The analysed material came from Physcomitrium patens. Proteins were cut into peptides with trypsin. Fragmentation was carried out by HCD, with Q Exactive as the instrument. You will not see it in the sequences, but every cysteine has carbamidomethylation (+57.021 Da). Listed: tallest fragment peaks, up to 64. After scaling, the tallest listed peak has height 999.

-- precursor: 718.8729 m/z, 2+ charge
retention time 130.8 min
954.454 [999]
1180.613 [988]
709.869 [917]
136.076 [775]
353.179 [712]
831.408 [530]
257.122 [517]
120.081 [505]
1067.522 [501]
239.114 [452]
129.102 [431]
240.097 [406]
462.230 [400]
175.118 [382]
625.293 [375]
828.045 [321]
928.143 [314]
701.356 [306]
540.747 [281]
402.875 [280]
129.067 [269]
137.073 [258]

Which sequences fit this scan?
QQLIDTLYGTER
ID confidence: confident

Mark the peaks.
[(136.076, "Y immonium"), (175.118, "y1"), (239.114, "b2-H2O"), (240.097, "b2-NH3"), (257.122, "b2"), (353.179, "b3-NH3"), (462.230, "y4"), (625.293, "y5"), (709.869, "prec-H2O²⁺"), (954.454, "y8"), (1067.522, "y9"), (1180.613, "y10")]